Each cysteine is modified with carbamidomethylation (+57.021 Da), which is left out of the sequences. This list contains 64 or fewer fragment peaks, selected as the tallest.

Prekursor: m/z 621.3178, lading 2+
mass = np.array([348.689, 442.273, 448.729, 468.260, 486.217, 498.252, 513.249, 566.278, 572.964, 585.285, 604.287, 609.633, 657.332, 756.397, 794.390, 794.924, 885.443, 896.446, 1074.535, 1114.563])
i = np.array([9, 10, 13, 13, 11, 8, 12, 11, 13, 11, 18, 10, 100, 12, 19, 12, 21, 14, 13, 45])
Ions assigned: 486.217 -> b4 | 498.252 -> y9-H2O²⁺ | 585.285 -> b5 | 657.332 -> y6 | 756.397 -> y7 | 885.443 -> y8
Sequence: DLQEVPGQAER (90%)
Modifications: none; Chemical formula: C51H84N16O20; Monoisotopic mass: 1240.6048 Da; Precursor error: +13.1 ppm; Observed mass: 1240.621 Da; Order not shown by the fragments: D1-Q3, P6-R11

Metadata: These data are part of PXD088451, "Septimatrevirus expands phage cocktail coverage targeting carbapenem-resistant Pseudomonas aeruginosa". Proteins extracted in SDT buffer at 95°C, FASP digestion with trypsin, peptides extracted with formic acid/acetonitrile into PEG-preloaded vials; nanoLC (RSLC, 2-column, 108 min) DDA on timsTOF HT. Digestion of the proteins employed trypsin. The mass spectrometer was timsTOF HT.